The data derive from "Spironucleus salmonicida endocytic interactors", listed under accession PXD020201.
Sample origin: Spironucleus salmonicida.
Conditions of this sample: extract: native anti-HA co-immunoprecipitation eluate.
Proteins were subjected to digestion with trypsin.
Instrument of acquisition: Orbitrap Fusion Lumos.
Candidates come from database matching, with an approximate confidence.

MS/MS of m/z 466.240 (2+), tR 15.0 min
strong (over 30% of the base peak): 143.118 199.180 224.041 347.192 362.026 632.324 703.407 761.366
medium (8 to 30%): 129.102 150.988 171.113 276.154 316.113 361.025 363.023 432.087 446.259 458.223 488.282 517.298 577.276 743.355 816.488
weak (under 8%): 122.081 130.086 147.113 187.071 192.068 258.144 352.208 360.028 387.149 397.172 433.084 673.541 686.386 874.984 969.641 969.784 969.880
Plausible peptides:
1. AVEDAVAEK	very strong
Elemental formula: C39H66N10O16; Bonds covered: 7 of 8; Neutral mass: 930.465 Da; Residues the ladder does not order: A1-V2
Peak assignments: {"y1-18": 129.102, "y1-17": 130.086, "a2": 143.118, "y1": 147.113, "b2": 171.113, "DA internal": 187.071, "y2-18": 258.144, "y2": 276.154, "EDA internal": 316.113, "y3": 347.192, "b4-18": 397.172, "y4": 446.259, "y5": 517.298, "y6": 632.324, "y7-18": 743.355, "y7": 761.366}